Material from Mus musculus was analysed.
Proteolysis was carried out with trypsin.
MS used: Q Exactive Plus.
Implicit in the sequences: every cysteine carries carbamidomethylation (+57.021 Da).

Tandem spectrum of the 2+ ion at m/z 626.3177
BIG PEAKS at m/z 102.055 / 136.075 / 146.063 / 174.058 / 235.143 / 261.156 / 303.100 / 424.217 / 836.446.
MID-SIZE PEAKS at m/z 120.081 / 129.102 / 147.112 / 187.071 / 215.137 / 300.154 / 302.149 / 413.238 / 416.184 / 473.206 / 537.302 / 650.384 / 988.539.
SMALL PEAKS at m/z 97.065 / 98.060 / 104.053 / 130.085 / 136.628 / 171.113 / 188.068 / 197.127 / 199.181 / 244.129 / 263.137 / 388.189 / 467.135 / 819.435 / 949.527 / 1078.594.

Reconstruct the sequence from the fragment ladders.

Precursor (2+) at m/z 626.3177: neutral mass 1250.621 Da.

y series | from C-terminus | start H2O + H+ (19.018):
y1 147.112: +128.094 = K
y2 261.156: +114.044 = N
y3 424.217: +163.061 = Y
y4 537.302: +113.085 = L/I
y5 650.384: +113.082 = L/I
y? 836.446: +186.062 = a gap consistent with W, or A + D, or E + G
y? 949.527: +113.081 = L/I
Delta (MH+ - last y): 302.10 = a gap, not read here

Starting from a proton (1.007), the b series reads from the N-terminus:
b1 174.058: +173.051 = M with the terminal +42.01
b2 303.100: +129.042 = E
b3 416.184: +113.084 = L/I
b4 473.206: +57.022 = G

Between the cleavages of b 473.206 and y 650.384, by the precursor mass: 129.05 = E

The peptide in the match is (ac)-MELGELLYNK, at 1250.622 Da by calculation. These steps cannot tell L from I.

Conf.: confident
Explained peaks:
ion	m/z
imm(E)	102.055
imm(M)	104.053
y1-18	129.102
y1-17	130.085
imm(Y)	136.075
a1	146.063
y1	147.112
LG internal	171.113
b1	174.058
GE internal	187.071
y2-17	244.129
y2	261.156
ELG internal	300.154
b2	303.100
a3	388.189
LGEL internal	413.238
b3	416.184
y3	424.217
b4	473.206
y4	537.302
y5	650.384
y7	836.446
y8	949.527